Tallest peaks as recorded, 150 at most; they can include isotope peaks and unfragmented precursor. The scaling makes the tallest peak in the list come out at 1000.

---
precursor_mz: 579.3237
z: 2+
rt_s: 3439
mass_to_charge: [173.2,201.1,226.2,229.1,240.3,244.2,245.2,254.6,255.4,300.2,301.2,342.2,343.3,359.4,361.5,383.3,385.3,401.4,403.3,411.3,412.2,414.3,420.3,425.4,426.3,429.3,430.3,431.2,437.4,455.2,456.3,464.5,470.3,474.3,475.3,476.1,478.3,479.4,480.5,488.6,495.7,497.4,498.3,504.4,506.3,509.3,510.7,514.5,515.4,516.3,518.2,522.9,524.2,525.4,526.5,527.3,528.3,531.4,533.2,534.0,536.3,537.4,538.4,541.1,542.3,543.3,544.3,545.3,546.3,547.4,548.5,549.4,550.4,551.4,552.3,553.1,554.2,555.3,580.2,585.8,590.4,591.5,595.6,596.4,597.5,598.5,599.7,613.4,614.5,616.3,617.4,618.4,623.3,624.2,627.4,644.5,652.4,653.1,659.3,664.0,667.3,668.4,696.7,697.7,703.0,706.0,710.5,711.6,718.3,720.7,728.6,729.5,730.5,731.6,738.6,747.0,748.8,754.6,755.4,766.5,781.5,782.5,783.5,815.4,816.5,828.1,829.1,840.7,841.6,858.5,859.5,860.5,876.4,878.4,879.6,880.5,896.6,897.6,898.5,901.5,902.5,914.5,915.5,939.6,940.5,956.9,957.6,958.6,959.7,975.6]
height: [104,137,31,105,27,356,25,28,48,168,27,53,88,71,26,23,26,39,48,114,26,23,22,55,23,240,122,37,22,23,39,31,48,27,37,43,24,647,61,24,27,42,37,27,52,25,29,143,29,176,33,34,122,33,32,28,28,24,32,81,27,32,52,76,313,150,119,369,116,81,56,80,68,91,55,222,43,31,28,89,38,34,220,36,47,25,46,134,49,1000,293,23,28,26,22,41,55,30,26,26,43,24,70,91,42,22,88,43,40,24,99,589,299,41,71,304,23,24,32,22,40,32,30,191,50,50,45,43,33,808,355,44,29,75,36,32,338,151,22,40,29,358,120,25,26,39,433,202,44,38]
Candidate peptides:
- SLVEIADSVPK - 99%
Formula: C51H88N12O18
Calculated monoisotopic mass: 1156.6340 Da
Precursor mass error: -1.0 ppm
Bonds covered: 8 of 10
Species: Gallus gallus
Measured neutral mass: 1156.633 Da
Order not shown by the fragments: S1-L2, P10-K11
Assigned peaks: 173.2 a2 | 201.1 b2 | 226.2 y2-H2O | 244.2 y2 | 300.2 b3 | 343.3 y3 | 411.3 b4-H2O | 412.2 b4-H2O isotope | 429.3 b4 | 430.3 y4 | 431.2 y4 isotope | 479.4 y9++ | 524.2 b5-H2O | 525.4 b5-H2O isotope | 542.3 b5 | 543.3 b5 isotope | 545.3 y5 | 546.3 y5 isotope | 613.4 b6 | 614.5 b6 isotope | 616.3 y6 | 617.4 y6 isotope | 729.5 y7 | 730.5 y7 isotope | 815.4 b8 | 816.5 b8 isotope | 858.5 y8 | 859.5 y8 isotope | 896.6 b9-H2O | 897.6 b9-H2O isotope | 914.5 b9 | 915.5 b9 isotope | 957.6 y9 | 958.6 y9 isotope

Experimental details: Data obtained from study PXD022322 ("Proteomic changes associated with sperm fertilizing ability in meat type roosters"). Origin (species): Gallus gallus. The sample: material: spermatozoa. The digestion used trypsin. The experiment used LTQ Orbitrap Velos as its mass spectrometer. Low-resolution MS/MS; allow 0.5 m/z on fragment masses.